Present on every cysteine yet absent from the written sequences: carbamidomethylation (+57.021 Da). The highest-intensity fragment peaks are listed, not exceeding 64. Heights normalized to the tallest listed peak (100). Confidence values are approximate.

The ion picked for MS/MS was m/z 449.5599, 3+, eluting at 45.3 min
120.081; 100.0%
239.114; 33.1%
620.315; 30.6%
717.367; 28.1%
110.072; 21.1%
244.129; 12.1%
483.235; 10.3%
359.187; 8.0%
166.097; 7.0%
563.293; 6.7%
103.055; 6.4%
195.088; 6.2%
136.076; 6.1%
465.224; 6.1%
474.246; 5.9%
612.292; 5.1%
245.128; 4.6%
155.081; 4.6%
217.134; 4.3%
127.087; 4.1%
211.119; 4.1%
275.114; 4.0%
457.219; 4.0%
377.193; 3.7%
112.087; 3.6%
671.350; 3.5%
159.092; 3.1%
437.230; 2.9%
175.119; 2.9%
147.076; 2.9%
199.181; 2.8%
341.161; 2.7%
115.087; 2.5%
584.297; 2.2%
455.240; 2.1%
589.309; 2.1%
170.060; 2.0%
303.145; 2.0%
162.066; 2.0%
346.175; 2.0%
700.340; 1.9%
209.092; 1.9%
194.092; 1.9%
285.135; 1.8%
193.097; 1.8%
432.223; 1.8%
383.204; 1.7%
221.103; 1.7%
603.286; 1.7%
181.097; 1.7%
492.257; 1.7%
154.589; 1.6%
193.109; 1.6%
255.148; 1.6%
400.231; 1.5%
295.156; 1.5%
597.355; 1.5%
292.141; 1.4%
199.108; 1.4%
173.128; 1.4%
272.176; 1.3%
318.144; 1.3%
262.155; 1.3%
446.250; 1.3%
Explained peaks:
m/z 110.072: imm. H
m/z 112.087: imm. R-NH3
m/z 120.081: imm. F
m/z 127.087: PG-CO internal
m/z 136.076: imm. Y
m/z 147.076: y1
m/z 155.081: PG internal
m/z 181.097: TP-H2O internal
m/z 199.108: TP internal
m/z 211.119: a2
m/z 217.134: PF-CO internal
m/z 221.103: b2-H2O
m/z 239.114: b2
m/z 244.129: y2
m/z 245.128: PF internal
m/z 318.144: PGY internal
m/z 346.175: TPF internal
m/z 359.187: y6(2+)
m/z 377.193: GYR internal
m/z 383.204: y3-NH3
m/z 400.231: y3
m/z 455.240: a4
m/z 465.224: b4-H2O
m/z 474.246: PGYR internal
m/z 483.235: b4
m/z 563.293: y4
m/z 603.286: y5-NH3
m/z 612.292: b5-H2O
m/z 620.315: y5
m/z 700.340: y6-NH3
m/z 717.367: y6
Best match: HTPFFPGYRPQ [0.99]
Mods: none
Matched intensity: 79%
Bond coverage: 8 of 10
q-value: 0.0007
From protein: Elongation factor Tu (tuf, P33171)
Protein positions: 330-340
Taxon: Synechococcus elongatus
Neutral mass: 1345.658 Da

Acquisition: Sample species: Synechococcus elongatus PCC 7942 = FACHB-805. Recorded for this sample: strain: PCC 7942; material: isolated thylakoid membranes; genotype: wild type; medium: BG11; treatment: growth light (40 µmol photons m-2 s-1); time: 14 days. The digest was prepared with trypsin. These spectra were measured on Q Exactive.